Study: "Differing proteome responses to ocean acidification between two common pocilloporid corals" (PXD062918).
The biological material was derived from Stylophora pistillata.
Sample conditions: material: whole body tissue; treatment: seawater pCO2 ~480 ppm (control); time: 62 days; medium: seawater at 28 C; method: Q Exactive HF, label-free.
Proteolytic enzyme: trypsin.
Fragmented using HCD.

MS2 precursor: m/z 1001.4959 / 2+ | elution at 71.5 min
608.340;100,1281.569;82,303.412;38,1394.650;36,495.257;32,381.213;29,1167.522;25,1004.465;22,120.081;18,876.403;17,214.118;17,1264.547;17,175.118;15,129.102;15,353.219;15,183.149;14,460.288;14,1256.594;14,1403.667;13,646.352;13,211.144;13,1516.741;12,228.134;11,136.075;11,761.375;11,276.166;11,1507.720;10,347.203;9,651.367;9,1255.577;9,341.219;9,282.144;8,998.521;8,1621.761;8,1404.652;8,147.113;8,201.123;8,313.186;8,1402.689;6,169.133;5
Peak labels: {"175.118": "y1 +R", "276.166": "y2 +T", "347.203": "y3 +A", "460.288": "y4 +L", "646.352": "y6 +AD", "761.375": "y7 +D", "876.403": "y8 +D", "1004.465": "y9 +Q", "1167.522": "y10 +Y", "1281.569": "y11 +N", "1394.650": "y12 +I", "1507.720": "y13 +L", "1621.761": "y14 +N", "282.144": "b3 +(pyro)-QAV", "381.213": "b4 +V", "495.257": "b5 +N", "608.340": "b6 +L", "998.521": "b9 +INY", "1264.547": "y11-NH3", "353.219": "a4", "214.118": "int(VN)", "228.134": "int(NL)", "313.186": "int(VVN)", "341.219": "int(NLI)", "136.075": "Y immonium"}
Leading candidate: (pyro)-QAVVNLINYQDDADLATR (prob. 99%)
Theoretical neutral mass: 2000.9803 Da
Error: -1.5 ppm
Matched intensity: 74%
Bonds covered: 14 of 17
Precursor neutral mass: 2000.977 Da
Residues whose order the peaks leave open: Q1-V3, A13-D14